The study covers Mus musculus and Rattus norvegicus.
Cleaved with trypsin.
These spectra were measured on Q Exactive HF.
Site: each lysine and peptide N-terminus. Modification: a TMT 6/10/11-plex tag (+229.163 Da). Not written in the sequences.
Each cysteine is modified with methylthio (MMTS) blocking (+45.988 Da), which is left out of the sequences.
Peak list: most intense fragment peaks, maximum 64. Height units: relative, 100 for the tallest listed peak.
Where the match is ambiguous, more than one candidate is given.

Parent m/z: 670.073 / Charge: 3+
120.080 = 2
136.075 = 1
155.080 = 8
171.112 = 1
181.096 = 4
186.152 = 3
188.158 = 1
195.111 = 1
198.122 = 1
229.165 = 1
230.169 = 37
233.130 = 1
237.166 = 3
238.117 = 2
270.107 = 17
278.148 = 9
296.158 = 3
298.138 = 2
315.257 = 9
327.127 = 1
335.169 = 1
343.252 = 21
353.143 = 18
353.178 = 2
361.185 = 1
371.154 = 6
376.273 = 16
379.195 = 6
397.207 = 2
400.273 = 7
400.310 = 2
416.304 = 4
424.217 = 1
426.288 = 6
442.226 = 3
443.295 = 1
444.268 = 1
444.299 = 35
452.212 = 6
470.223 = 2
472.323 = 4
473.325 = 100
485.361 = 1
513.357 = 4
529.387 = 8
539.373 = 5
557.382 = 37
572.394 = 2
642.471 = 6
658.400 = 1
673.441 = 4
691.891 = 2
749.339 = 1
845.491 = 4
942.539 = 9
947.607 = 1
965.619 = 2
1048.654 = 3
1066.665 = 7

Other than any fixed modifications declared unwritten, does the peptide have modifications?
No modifications to list.

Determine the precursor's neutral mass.
Computed: 2007.197 Da. Method: (m/z − 1.00728) × 3.

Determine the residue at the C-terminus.
K = lysine.

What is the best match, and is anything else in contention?
LTLLPPTTPGDTVPK
Chance of being right: 99%

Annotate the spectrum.
473.325 is y2; 557.382 is b3; 230.169 is intact tag; 444.299 is b2; 343.252 is b1; 270.107 is PGD internal; 376.273 is y1; 942.539 is y7; 315.257 is a1; 278.148 is PPT-H2O internal; 155.080 is PG internal; 529.387 is a3; 1066.665 is b8; 426.288 is b2-H2O; 371.154 is TPGD internal; 539.373 is b3-H2O; 416.304 is a2; 673.441 is y4; 845.491 is y6; 237.166 is y2++; 1048.654 is b8-H2O; 296.158 is PPT internal; 572.394 is y3; 470.223 is PGDTV internal; 397.207 is PPTT internal; 965.619 is b7; 195.111 is PP internal; 947.607 is b7-H2O

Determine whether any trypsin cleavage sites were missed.
Count: 0.

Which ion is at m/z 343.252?
The ion at m/z 343.252 is b1, corresponding to the first residue (L), charge 1+.